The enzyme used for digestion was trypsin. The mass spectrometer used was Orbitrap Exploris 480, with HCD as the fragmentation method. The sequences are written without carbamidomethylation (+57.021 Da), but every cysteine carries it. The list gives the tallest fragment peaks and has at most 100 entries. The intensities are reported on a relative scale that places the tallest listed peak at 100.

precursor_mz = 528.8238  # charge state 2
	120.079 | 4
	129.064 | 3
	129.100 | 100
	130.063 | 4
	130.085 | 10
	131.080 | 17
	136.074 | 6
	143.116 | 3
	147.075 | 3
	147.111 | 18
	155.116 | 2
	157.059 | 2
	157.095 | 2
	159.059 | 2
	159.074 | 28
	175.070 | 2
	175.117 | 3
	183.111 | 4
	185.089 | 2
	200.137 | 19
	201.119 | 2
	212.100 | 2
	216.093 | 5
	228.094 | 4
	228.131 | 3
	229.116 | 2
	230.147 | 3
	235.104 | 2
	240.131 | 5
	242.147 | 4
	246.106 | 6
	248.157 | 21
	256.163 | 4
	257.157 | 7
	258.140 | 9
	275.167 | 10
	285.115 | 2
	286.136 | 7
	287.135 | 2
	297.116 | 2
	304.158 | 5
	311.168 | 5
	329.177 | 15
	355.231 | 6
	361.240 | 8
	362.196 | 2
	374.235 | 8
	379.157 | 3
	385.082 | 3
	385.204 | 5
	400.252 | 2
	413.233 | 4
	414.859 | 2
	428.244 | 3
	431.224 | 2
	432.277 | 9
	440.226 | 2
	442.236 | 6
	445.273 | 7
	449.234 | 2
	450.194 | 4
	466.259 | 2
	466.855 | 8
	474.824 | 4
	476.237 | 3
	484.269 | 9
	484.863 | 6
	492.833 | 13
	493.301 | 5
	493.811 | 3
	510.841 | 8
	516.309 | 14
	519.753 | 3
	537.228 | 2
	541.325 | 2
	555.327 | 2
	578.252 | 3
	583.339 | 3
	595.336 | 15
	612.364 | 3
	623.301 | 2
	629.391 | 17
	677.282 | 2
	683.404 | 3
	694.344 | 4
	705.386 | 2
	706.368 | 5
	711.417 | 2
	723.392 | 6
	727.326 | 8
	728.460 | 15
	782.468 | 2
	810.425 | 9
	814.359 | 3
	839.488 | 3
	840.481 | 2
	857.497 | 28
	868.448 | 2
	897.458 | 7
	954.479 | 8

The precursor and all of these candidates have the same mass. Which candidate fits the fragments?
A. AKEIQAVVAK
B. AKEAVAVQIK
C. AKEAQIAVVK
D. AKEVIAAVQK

Best fit: D

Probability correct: 0.99
Marked peaks: 129.100 = y_1-H2O; 130.085 = y_1-NH3; 147.111 = y_1; 183.111 = b_2-NH3; 200.137 = b_2; 242.147 = internal AAV; 256.163 = internal IAA; 257.157 = y_2-H2O; 258.140 = y_2-NH3; 275.167 = y_2; 311.168 = b_3-H2O; 329.177 = b_3; 355.231 = internal VIAA; 374.235 = y_3; 400.252 = a_4; 413.233 = internal EVIA; 428.244 = b_4; 445.273 = y_4; 493.301 = y_9++; 516.309 = y_5; 541.325 = b_5; 595.336 = b_6-NH3; 612.364 = b_6; 629.391 = y_6; 683.404 = b_7; 728.460 = y_7; 782.468 = b_8; 839.488 = y_8-H2O; 840.481 = y_8-NH3; 857.497 = y_8
Likely co-fragmented peptide: TGSSQYAITK/2 at m/z 528.27, with 159.074 = b_2; 246.106 = b_3; 248.157 = y_2; 361.240 = y_3; 432.277 = y_4; 723.392 = y_6; 810.425 = y_7; 897.458 = y_8; 954.479 = y_9